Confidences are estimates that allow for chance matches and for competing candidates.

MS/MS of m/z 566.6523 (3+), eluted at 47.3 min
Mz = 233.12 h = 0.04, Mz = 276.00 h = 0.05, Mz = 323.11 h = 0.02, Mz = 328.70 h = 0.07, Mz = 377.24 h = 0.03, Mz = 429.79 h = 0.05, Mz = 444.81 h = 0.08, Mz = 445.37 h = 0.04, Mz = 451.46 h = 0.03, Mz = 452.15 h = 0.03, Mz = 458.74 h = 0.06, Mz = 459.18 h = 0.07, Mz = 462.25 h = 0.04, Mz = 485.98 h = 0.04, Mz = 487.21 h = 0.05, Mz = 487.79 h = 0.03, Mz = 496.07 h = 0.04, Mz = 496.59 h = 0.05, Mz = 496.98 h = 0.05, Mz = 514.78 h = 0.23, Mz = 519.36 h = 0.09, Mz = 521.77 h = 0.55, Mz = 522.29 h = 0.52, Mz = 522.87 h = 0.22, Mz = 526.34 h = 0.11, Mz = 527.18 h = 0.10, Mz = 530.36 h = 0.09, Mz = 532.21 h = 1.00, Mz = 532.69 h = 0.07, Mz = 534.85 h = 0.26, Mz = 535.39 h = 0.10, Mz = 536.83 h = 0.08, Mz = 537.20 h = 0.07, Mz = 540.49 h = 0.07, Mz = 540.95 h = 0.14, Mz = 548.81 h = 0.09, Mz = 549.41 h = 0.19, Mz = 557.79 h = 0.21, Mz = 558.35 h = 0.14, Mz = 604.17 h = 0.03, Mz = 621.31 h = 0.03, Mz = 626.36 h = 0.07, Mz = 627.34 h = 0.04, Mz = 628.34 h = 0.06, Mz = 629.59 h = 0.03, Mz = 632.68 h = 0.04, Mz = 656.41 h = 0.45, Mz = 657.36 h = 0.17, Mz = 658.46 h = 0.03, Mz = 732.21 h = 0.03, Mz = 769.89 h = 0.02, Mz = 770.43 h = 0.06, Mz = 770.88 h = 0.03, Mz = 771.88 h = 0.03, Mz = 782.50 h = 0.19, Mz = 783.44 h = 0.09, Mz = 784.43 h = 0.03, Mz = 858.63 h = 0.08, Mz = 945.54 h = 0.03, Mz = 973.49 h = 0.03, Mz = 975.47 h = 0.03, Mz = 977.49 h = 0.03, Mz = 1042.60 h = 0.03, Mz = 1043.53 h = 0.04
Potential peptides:
1) [TMTpro]-TLHPYGVVSHAGR | 99%
Modified residues: a TMTpro tag on the N-terminus
Elemental formula: C70[13C]7H121N21[15N]2O20
Theoretical neutral mass: 1696.9334 Da
Error: +1.0 ppm
Share of listed intensity explained: 30%
Protein: Transcriptional regulator, DeoR family (KY5_6161, A0A291QHI3)
Location: 173-185
Organism: Streptomyces formicae
Identified fragments:
626.36 → y6
782.50 → y8
945.54 → y9
1042.60 → y10
521.77 → y10^2
519.36 → b2
656.41 → b3
328.70 → b3^2
377.24 → b4^2
458.74 → b5^2
973.49 → b6
536.83 → b7^2
628.34 → a3
627.34 → y6 iso1
657.36 → b3 iso1
783.44 → y8 iso1

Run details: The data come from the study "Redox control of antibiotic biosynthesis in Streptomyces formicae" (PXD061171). The sample under study is from Streptomyces formicae. Conditions of this sample: material: whole-cell biomass; medium: SFM agar; time: 5 days growth. Proteolysis: trypsin. Fragmentation by CID; spectra measured on Orbitrap Eclipse. Fragment masses are of low resolution, good to about 0.5 m/z.